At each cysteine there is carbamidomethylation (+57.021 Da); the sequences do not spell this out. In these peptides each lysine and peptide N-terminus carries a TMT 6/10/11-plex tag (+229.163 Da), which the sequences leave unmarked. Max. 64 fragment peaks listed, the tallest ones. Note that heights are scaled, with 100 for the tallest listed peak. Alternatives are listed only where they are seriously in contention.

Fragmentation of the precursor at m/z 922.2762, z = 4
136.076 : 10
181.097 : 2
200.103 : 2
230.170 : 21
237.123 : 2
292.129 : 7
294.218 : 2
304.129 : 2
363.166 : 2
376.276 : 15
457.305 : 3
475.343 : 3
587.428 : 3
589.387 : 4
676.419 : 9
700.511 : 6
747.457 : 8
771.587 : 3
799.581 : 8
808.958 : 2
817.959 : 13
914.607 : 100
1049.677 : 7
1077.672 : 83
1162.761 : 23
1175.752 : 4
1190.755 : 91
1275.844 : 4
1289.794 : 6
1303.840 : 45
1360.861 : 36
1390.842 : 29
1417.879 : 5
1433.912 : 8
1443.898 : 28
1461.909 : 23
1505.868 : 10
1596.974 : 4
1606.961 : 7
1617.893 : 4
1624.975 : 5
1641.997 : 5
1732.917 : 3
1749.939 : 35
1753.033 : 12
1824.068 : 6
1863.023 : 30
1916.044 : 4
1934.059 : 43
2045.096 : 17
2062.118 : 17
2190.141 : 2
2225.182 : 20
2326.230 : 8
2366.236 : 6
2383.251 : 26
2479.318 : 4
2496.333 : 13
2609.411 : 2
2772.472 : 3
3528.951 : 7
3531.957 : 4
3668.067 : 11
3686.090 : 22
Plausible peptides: {"KLVDYILGTYQAIDEDTNKAASNVK": "99%"}
Calculated mass: 3685.0750 Da; Mass error: +0.2 ppm; Matched intensity: 96%; Bond coverage: 23 of 24; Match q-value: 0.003; Source protein: Desmoglein-3 (DSG3, P32926); Residues: 400-424; Organism: Homo sapiens; Observed mass: 3685.076 Da
Matched peaks: 136.076 imm. Y; 200.103 int(QA); 230.170 tag ion; 292.129 int(YQ); 294.218 b1²⁺; 363.166 int(YQA); 376.276 y1; 475.343 y2; 587.428 b1; 589.387 y3; 676.419 y4; 700.511 b2; 747.457 y5; 771.587 a3; 799.581 b3; 808.958 y11-H2O²⁺; 817.959 y11²⁺; 914.607 b4; 1049.677 a5; 1077.672 b5; 1162.761 a6; 1175.752 y7; 1190.755 b6; 1275.844 a7; 1289.794 y8; 1303.840 b7; 1360.861 b8; 1390.842 y9; 1433.912 a9; 1443.898 b9-H2O; 1461.909 b9; 1505.868 y10; 1596.974 a10; 1606.961 b10-H2O; 1617.893 y11-NH3; 1624.975 b10; 1732.917 y12-NH3; 1749.939 y12; 1753.033 b11; 1824.068 b12; 1863.023 y13; 1916.044 y14-H2O; 1934.059 y14; 2045.096 y15-NH3; 2062.118 y15; 2225.182 y16; 2326.230 y17; 2366.236 y18-NH3; 2383.251 y18; 2479.318 y19-NH3; 2496.333 y19; 2609.411 y20; 2772.472 y21; 3686.090 prec

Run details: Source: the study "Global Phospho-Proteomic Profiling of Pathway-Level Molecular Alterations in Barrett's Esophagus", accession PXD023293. Species of origin: Homo sapiens. Experimental condition: material: esophageal biopsy; multiplexed: Barrett's esophagus, paired adjacent normal and non-Barrett's control biopsies. Protease: trypsin. The data come from Q Exactive HF-X. Fragments with a clear isotope pattern were recalculated as singly charged ions.